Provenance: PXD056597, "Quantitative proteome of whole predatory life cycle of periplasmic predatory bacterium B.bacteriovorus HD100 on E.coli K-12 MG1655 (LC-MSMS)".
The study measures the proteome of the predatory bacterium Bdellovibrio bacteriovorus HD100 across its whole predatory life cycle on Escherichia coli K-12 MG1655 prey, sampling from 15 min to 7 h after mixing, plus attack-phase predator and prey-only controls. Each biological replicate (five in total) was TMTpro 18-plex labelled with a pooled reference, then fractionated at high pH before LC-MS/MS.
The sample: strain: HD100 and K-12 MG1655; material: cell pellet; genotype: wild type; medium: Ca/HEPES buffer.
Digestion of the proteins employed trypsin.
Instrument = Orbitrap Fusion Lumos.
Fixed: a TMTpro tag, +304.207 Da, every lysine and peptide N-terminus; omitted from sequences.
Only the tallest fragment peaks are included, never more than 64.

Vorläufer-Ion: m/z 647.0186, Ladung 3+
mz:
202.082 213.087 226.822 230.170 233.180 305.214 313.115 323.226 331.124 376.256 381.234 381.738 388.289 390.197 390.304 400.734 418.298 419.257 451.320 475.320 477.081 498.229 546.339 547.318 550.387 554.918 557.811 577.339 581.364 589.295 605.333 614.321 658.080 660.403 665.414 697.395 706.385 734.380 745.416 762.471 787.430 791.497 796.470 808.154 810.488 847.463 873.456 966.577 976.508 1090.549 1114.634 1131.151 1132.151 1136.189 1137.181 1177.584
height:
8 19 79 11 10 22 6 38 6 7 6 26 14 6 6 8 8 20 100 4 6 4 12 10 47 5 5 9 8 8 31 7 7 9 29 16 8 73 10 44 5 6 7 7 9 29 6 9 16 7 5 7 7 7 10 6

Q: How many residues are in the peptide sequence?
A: The peptide has 11 residues.

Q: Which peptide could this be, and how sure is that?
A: NWELENSPDVK
Chance of being right: 0.99

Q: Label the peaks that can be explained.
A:
451.32: y1
734.38: b3
550.39: y2
762.47: y4
605.33: b2
847.46: b4
665.41: y3
381.74: y4 2+
305.21: tag ion
419.26: b1
213.09: internal-PD
976.51: b5
577.34: a2
202.08: internal-NS
706.39: a3
1090.55: b6
313.12: internal-ENS-H2O
1177.58: b7
331.12: internal-ENS

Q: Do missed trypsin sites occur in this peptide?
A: There are none.

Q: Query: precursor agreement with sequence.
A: Calculation gives m/z 647.0187, hence an error of -0.2 ppm.

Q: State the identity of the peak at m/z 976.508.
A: m/z 976.508, ion b5, the first 5 residues (NWELE), charge 1+.